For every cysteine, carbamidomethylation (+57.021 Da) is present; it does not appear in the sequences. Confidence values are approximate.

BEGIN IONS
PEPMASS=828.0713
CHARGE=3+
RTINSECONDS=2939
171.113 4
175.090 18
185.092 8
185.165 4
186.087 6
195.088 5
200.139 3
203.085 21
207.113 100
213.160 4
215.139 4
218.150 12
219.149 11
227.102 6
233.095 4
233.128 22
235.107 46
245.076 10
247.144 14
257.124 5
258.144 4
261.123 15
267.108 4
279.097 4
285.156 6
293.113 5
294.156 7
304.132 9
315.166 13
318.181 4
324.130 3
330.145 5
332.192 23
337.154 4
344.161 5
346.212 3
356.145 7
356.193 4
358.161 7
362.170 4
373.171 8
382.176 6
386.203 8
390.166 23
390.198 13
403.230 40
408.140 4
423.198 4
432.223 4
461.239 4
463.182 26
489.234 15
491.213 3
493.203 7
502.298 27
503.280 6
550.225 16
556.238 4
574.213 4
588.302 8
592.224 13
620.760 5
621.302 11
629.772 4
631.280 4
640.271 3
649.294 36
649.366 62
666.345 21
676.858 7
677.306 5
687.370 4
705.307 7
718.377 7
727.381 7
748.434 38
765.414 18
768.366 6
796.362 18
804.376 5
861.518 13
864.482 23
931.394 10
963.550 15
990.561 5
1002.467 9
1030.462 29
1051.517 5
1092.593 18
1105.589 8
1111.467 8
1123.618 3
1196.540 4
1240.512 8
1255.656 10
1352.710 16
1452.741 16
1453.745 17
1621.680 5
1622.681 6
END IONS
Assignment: SFFPEEHGVPSYDELVFVANAK
Confidence: 99%
Formula: C116H164N26O35; Theoretical neutral mass: 2481.1852 Da; Species: Aliivibrio salmonicida; Residues whose order the peaks leave open: S1-F2, P4-G8, P10-Y12, A21-K22
Peaks accounted for: a2 at 207.113; y6 at 649.366; b2 at 235.107; y4 at 403.230; y7 at 748.434; PEEHGV internal at 649.294; b9 at 1030.462; y5 at 502.298; PSYD internal at 463.182; y3 at 332.192; y13 iso1 at 1453.745; y13 at 1452.741; PEEHG internal at 550.225; y3-NH3 at 315.166; y8 at 861.518; PSYDE internal at 592.224; y2 at 218.150; b8 at 931.394; a9 at 1002.467; y4-NH3 at 386.203; y10 at 1105.589; PEE internal at 356.145; DEL internal at 358.161; HGV internal at 294.156; PSYDEL internal at 705.307; PEEH internal at 493.203; VAN internal at 285.156; b14 iso1 at 1622.681; b3 at 382.176; b14 at 1621.680; y9 at 990.561; ANA internal at 257.124; YDE internal at 408.140; EHGV internal at 423.198; VANA internal at 356.193; b11-H2O at 1196.540; FVA internal at 318.181; FVAN internal at 432.223; VFV internal at 346.212; EHG internal at 324.130; y2-H2O at 200.139
Apparently also in the isolation window: AMTPYEVVVYLNEK (2+, m/z 828.42): b2 at 203.085; b3 at 304.132; y3 at 390.198; y4 at 503.280; y5 at 666.345; y6 at 765.414; y7 at 864.482; y8 at 963.550; y9 at 1092.593; y10 at 1255.656; y11 at 1352.710

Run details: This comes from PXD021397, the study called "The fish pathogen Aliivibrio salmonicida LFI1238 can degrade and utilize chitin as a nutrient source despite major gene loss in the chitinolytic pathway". Sample organism: Aliivibrio salmonicida LFI1238. Sample details: strain: LFI1238; medium: minimal medium with 1% beta-chitin as sole carbon source; time: mid-exponential phase. The peptides come from proteins digested with trypsin. MS instrument: Q Exactive | fragmentation: HCD.